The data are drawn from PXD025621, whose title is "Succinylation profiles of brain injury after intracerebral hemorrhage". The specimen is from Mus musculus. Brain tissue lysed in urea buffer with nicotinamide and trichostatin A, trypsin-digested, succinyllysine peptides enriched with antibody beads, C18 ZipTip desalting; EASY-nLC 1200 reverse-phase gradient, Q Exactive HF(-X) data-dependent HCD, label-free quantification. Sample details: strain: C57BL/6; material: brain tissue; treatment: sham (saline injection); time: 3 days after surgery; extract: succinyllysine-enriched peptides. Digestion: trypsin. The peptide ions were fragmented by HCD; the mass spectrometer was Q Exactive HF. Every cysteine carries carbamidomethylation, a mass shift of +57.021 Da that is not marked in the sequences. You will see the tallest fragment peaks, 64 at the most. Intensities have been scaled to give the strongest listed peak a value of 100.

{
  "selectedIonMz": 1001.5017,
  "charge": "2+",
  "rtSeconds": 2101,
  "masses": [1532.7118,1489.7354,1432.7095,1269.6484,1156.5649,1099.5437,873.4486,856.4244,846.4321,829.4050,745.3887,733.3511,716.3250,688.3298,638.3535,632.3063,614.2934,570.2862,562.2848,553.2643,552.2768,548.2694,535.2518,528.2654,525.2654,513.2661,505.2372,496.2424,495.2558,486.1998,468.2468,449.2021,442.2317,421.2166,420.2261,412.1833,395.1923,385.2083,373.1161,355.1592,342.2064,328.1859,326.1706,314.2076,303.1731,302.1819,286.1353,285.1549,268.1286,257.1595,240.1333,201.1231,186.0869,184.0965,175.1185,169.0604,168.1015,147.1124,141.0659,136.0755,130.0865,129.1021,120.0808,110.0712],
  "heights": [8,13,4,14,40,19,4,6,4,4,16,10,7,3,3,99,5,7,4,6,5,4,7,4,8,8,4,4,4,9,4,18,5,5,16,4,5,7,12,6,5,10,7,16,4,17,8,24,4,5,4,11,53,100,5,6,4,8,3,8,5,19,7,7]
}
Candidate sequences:
- ANVK[Succinyl]GYLGPEQLPDCLK, 99%
PTMs: succinylation on K4 | Formula: C88H140N22O29S | Mass error: +0.6 ppm | Bond coverage: 13 of 16 | Protein: Malate dehydrogenase, mitochondrial (Mdh2, P08249) | Residues: 75-91 | Neutral mass: 2000.989 Da | Residues whose order the peaks leave open: A1-N2, P9-E10, C15-L16
Fragment annotation:
632.3063	y(5)
186.0869	b(2)
1156.5649	y(10)
285.1549	b(3)
129.1021	y(1)-H2O
1099.5437	y(9)
449.2021	internal K[Succinyl]GY
420.2261	y(3)
745.3887	y(6)
1269.6484	y(11)
1489.7354	y(13)
373.1161	internal PDC
733.3511	b(6)
328.1859	internal VK[Succinyl]
486.1998	internal LPDC
147.1124	y(1)
136.0755	Y immonium
513.2661	b(4)
570.2862	b(5)
385.2083	internal VK[Succinyl]G
716.3250	b(6)-NH3
535.2518	y(4)
326.1706	internal LPD
355.1592	internal PEQ
169.0604	b(2)-NH3
553.2643	b(5)-NH3
856.4244	y(7)-NH3
552.2768	b(5)-H2O
257.1595	a(3)
614.2934	y(5)-H2O
442.2317	internal NVK[Succinyl]
130.0865	y(1)-NH3
829.4050	b(7)-NH3
496.2424	b(4)-NH3
1432.7095	y(12)
468.2468	internal PEQL
412.1833	internal GPEQ
873.4486	y(7)
846.4321	b(7)
562.2848	internal K[Succinyl]GYL
495.2558	b(4)-H2O
268.1286	b(3)-NH3
548.2694	internal VK[Succinyl]GY